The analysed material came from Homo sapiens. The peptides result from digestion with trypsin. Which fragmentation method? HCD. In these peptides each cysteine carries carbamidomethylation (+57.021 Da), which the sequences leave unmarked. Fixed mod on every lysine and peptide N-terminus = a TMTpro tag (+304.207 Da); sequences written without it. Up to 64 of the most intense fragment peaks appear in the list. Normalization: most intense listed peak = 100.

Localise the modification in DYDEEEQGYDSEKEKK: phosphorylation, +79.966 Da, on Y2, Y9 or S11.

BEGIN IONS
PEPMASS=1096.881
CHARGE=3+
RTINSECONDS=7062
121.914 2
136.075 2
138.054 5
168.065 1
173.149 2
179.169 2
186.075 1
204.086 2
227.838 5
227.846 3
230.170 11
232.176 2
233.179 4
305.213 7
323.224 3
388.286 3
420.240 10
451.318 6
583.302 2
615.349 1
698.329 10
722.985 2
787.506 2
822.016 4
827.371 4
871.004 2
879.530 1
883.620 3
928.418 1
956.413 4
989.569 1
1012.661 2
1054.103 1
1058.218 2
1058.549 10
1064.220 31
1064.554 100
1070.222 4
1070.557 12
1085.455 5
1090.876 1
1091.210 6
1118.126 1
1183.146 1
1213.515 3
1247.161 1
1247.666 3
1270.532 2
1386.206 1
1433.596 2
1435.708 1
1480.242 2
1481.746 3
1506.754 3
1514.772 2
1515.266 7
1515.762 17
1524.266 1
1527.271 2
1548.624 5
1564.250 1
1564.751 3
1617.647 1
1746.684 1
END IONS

Result: site S11, DYDEEEQGYDS(+79.97)EKEKK. Agreement with y6^2 at 871.004, b9 at 1433.596 and b10 at 1548.624 is found for S11 but not for Y9. b3 at 698.329, b6 at 1085.455 and b10 at 1548.624 will fit S11 but will not fit Y2.

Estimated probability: 99%
Peak labels: 136.075 = immonium Y | 305.213 = intact tag | 420.240 = b1 | 451.318 = y1 | 583.302 = b2 | 698.329 = b3 | 722.985 = y4^2 | 787.506 = y5^2 | 822.016 = y6-H3PO4^2 | 827.371 = b4 | 871.004 = y6^2 | 879.530 = y7-H3PO4^2 | 883.620 = y2 | 928.418 = a5 | 956.413 = b5 | 989.569 = y9-H3PO4^2 | 1012.661 = y3 | 1064.220 = parent-H3PO4^3 | 1064.554 = parent-H3PO4^3 iso1 | 1085.455 = b6 | 1090.876 = parent-H2O^3 | 1091.210 = parent-NH3^3 | 1118.126 = y11-H3PO4^2 | 1213.515 = b7 | 1247.161 = y13-H3PO4^2 | 1247.666 = y13-H3PO4^2 iso1 | 1270.532 = b8 | 1386.206 = y15-H3PO4^2 | 1433.596 = b9 | 1548.624 = b10 | 1617.647 = b11-H3PO4 | 1746.684 = b12-H3PO4